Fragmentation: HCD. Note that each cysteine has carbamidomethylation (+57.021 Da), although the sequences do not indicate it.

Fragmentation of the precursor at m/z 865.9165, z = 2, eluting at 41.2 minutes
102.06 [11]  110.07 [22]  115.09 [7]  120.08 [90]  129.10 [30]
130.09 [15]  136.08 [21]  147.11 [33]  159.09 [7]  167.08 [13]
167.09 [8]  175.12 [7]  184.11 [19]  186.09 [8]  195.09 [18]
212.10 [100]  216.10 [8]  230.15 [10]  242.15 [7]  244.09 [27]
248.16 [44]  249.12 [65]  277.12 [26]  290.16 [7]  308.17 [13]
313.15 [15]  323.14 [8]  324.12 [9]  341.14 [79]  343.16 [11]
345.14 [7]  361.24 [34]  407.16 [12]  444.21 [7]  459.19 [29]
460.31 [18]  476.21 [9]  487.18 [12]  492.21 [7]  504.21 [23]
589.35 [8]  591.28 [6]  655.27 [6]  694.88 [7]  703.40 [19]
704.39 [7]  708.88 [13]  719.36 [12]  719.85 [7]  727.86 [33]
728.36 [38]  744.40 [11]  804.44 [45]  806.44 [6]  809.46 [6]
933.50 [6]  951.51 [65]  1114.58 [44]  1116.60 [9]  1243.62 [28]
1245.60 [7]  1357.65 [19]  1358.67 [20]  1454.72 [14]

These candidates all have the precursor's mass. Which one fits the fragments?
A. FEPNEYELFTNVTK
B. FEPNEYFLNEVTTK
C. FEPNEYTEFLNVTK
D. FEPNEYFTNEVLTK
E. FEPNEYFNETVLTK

FEPNEYFTNEVLTK, option D. b and y ion matches: 9 for A, 10 for B, 9 for C, 14 for D and 12 for E.

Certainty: very high, 99%
Peaks accounted for: 102.06 is Imm-E | 120.08 is Imm-F | 129.10 is y1-H2O | 130.09 is y1-NH3 | 136.08 is Imm-Y | 147.11 is y1 | 184.11 is int. PN-CO | 212.10 is int. PN | 216.10 is int. TN | 230.15 is y2-H2O | 244.09 is int. NE | 248.16 is y2 | 249.12 is a2 | 277.12 is b2 | 323.14 is int. EPN-H2O | 341.14 is int. EPN | 343.16 is int. NEV | 345.14 is int. TNE | 361.24 is y3 | 407.16 is int. NEY | 444.21 is int. TNEV | 460.31 is y4 | 492.21 is int. FTNE | 504.21 is int. PNEY | 589.35 is y5 | 703.40 is y6 | 727.86 is y12²⁺ | 728.36 is y12²⁺ isotope | 804.44 is y7 | 933.50 is y8-H2O | 951.51 is y8 | 1114.58 is y9 | 1243.62 is y10 | 1357.65 is y11 | 1454.72 is y12